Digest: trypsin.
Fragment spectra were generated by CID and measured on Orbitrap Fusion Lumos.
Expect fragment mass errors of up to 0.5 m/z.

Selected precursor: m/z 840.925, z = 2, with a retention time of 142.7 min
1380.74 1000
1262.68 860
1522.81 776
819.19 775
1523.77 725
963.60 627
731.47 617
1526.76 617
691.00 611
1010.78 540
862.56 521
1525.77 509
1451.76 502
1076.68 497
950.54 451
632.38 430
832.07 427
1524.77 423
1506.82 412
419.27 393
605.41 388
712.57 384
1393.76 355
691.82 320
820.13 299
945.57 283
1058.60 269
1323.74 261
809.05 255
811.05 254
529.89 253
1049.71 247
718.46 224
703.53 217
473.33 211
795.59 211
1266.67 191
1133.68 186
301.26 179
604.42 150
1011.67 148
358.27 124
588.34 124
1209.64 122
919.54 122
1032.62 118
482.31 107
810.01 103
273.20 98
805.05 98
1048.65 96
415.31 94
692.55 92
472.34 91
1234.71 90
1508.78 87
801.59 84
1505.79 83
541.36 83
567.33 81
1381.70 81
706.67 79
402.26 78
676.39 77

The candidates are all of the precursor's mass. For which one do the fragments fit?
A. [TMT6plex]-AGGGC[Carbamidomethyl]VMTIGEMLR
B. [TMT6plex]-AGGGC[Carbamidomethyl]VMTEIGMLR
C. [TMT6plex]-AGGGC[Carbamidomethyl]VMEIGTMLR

A fits best. Looking at matched b and y ions, we get 24 for A, 22 for B and 20 for C.

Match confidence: almost certain
Labelled peaks: y13 = 1380.74, b11 = 1262.68, b8 = 963.60, b6 = 731.47, y13^2 = 691.00, b7 = 862.56, b9 = 1076.68, y8 = 950.54, b5 = 632.38, precursor-18^2 = 832.07, b13 = 1506.82, y3 = 419.27, y5 = 605.41, b12 = 1393.76, b8-18 = 945.57, b9-18 = 1058.60, y12 = 1323.74, y9 = 1049.71, y6 = 718.46, a6 = 703.53, y11 = 1266.67, b10 = 1133.68, b1 = 301.26, a5 = 604.42, b2 = 358.27, y5-17 = 588.34, y10 = 1209.64, y9-17 = 1032.62, a1 = 273.20, a9 = 1048.65, b3 = 415.31, b4 = 472.34, a11 = 1234.71, y7-18 = 801.59, y13 M+1 = 1381.70, y3-17 = 402.26